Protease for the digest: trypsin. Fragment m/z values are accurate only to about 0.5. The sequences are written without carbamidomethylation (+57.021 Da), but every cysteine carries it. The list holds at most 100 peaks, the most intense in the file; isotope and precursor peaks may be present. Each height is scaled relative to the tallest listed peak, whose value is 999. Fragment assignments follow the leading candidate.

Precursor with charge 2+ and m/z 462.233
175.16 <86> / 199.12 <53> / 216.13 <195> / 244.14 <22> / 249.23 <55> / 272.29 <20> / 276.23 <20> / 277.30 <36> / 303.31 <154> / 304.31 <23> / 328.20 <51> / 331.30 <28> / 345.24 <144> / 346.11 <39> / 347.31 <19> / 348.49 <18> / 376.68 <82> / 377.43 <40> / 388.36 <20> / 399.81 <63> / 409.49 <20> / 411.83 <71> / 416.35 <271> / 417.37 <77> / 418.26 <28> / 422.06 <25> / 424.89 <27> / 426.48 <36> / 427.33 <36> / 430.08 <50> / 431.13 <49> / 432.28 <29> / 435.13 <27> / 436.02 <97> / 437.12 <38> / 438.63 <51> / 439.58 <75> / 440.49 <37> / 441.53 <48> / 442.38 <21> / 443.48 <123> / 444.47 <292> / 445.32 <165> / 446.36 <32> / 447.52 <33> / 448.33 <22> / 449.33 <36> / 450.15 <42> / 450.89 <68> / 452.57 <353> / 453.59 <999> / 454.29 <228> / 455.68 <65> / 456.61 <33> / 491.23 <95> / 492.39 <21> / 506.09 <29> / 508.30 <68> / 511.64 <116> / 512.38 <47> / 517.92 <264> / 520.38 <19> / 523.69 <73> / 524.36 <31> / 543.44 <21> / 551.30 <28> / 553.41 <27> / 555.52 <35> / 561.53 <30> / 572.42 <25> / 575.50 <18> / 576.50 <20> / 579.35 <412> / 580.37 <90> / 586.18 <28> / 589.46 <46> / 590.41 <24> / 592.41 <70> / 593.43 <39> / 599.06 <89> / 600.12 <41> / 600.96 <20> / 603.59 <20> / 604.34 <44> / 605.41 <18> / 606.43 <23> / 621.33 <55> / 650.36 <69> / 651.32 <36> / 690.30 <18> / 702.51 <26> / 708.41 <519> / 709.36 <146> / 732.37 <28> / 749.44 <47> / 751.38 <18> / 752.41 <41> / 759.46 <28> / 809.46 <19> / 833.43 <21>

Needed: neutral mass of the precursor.
The expression (m/z − 1.00728) × 2 evaluates to 922.451 Da.

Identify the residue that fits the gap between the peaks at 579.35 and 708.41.
The gap equals 129.06 and corresponds to glutamate (E), which has a residue mass of 129.04.

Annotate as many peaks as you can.
175.16 y1 +R, 303.31 y2 +Q, 416.35 y3 +L, 579.35 y4 +Y, 708.41 y5 +E, 216.13 b2 +TN, 345.24 b3 +E, 508.30 b4 +Y, 621.33 b5 +L, 749.44 b6 +Q, 199.12 b2-17, 328.20 b3-17, 491.23 b4-17, 604.34 b5-17, 732.37 b6-17, 453.59 parent-18(2+), 417.37 y3 M+1, 492.39 b4-17 M+1, 580.37 y4 M+1, 605.41 b5-17 M+1, 709.36 y5 M+1

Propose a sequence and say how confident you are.
1. TNEYLQR, 0.99

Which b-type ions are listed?
b2, b3, b4, b5 and b6.

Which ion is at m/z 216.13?
The identity of the m/z 216.13 peak is b2: the first 2 residues (TN), charge 1+.

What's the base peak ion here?
The ion parent-18(2+) accounts for m/z 453.59: the whole peptide after loss of water.